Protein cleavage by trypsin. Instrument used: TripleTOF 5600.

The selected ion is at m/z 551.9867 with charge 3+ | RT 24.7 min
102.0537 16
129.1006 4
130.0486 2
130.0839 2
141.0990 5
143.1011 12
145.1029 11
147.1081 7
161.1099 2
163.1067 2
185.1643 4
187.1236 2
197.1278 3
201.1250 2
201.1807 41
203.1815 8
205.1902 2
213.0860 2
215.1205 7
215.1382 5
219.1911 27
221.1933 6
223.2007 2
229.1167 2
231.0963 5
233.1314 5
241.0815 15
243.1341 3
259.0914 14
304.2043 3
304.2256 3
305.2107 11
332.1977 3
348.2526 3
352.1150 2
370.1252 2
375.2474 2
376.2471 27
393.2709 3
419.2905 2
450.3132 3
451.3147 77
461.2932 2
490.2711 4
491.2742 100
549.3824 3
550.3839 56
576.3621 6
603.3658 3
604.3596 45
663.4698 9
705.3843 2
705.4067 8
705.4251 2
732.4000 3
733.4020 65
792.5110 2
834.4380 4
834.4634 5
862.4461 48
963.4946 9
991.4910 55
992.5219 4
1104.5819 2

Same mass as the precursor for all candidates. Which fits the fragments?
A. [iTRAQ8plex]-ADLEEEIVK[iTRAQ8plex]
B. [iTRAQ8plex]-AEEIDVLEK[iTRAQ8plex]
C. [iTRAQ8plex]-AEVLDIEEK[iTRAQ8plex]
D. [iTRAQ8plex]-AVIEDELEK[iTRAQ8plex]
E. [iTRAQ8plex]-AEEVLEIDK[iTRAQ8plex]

A, sequence [iTRAQ8plex]-ADLEEEIVK[iTRAQ8plex].

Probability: 99%
Ions assigned: 102.0537: imm E | 201.1250: int(DL-CO) | 215.1382: int(LE-CO) | 229.1167: int(DL) | 231.0963: int(EE-CO) | 241.0815: int(EE-H2O) | 243.1341: int(LE) | 259.0914: int(EE) | 305.2107: whole tag | 348.2526: a1 | 376.2471: b1 | 451.3147: y1 | 491.2742: b2 | 550.3839: y2 | 576.3621: a3 | 604.3596: b3 | 663.4698: y3 | 705.4067: a4 | 733.4020: b4 | 792.5110: y4 | 862.4461: b5 | 963.4946: a6 | 991.4910: b6 | 1104.5819: b7